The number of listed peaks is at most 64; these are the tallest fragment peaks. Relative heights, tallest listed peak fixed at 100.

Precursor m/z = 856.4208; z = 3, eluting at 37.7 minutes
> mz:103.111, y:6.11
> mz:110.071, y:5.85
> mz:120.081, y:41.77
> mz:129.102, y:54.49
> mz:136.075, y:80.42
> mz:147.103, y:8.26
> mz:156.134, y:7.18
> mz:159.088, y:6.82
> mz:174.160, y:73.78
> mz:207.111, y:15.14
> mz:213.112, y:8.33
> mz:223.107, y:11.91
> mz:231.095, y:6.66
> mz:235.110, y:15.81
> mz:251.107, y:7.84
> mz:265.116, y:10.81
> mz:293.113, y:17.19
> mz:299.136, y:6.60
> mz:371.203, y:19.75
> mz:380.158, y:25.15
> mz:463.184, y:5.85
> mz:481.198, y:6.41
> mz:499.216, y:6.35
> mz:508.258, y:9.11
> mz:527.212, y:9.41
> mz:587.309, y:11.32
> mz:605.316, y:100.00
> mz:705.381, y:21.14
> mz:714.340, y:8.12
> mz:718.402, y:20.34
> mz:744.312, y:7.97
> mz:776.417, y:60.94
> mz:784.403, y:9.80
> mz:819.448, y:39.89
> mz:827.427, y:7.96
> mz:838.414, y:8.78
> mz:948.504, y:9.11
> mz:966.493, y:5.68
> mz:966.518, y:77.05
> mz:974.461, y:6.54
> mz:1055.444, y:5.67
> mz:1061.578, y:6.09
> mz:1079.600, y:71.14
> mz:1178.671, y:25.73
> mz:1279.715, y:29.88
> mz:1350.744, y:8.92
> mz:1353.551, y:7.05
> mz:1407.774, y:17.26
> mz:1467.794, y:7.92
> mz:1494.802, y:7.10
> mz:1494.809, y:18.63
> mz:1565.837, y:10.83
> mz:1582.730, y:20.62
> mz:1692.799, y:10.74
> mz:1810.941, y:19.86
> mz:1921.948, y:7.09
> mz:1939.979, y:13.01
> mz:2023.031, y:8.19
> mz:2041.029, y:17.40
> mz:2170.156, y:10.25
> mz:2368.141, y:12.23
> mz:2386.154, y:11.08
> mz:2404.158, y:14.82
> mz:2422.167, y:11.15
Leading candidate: FSYETEGTSASGATVIFTLPHHSK
Certainty: 0.99
Modifications: none | Elemental formula: C115H171N29O38 | Calculated mass: 2566.2340 Da | Precursor mass error: +2.6 ppm | Bond coverage: 17 of 23 | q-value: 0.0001 | Measured neutral mass: 2566.241 Da
Explained peaks: {"110.071": "imm H", "120.081": "imm F", "129.102": "y1-H2O", "136.075": "imm Y", "207.111": "a2", "231.095": "int. ET", "235.110": "b2", "265.116": "int. YE-CO", "293.113": "int. YE", "371.203": "y3", "380.158": "b3-H2O", "499.216": "a4", "508.258": "y4", "527.212": "b4", "587.309": "y5-H2O", "605.316": "y5", "718.402": "y6", "819.448": "y7", "948.504": "y8-H2O", "966.518": "y8", "1055.444": "b10-H2O", "1061.578": "y9-H2O", "1079.600": "y9", "1178.671": "y10", "1279.715": "y11", "1350.744": "y12", "1407.774": "y13", "1494.809": "y14", "1565.837": "y15", "1810.941": "y18", "1921.948": "y19-H2O", "1939.979": "y19", "2023.031": "y20-H2O", "2041.029": "y20"}

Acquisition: The protease used was trypsin.